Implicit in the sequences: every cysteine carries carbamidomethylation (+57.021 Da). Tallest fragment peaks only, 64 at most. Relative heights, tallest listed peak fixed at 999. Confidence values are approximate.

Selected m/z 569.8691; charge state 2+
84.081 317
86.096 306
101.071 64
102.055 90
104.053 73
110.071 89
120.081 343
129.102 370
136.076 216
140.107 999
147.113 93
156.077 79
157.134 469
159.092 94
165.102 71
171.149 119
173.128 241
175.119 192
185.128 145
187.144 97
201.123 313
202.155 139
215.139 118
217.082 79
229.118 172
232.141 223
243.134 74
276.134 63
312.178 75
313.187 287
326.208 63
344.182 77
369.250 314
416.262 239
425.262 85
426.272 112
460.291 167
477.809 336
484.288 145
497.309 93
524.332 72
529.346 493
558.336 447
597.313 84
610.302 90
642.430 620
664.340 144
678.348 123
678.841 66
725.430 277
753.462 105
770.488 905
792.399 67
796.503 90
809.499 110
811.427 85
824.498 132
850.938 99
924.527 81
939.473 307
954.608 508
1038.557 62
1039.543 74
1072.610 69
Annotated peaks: immonium L/I 86.10; immonium Q 101.07; a2 157.13; y1 175.12; b2 185.13; y2 232.14; b3 369.25; y3 416.26; internal IK(+56.03)Q 426.27; y7^2 477.81; b4 497.31; y4 529.35; y5 642.43; y6-17 753.46; y6 770.49; y7 954.61
Candidates, best first: {"AIK(+56.03)QIIK(+56.03)GR": "90%"}
Modifications: propionylation on K3 and propionylation on K7
Elemental formula: C52H95N15O13
Cleavages seen: 7 of 8
From protein: Eukaryotic initiation factor 4A-III (EIF4A3, P38919)
Position in protein: 68-76
Precursor neutral mass: 1137.724 Da
Order not fixed by the main ion series: A1-I2

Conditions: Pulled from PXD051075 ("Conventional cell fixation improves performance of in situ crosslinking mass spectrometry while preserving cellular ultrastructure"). Species in the dataset: Escherichia coli and Homo sapiens. Conditions of this sample: strain: A549; material: cells; treatment: 4% formaldehyde fixation; dose: 1 mM labeling reagent; time: 30 min labeling; medium: Ham's F-12K with 10% FBS. The digest was prepared with trypsin. For these measurements the instrument was Orbitrap Eclipse and fragmentation was done by HCD.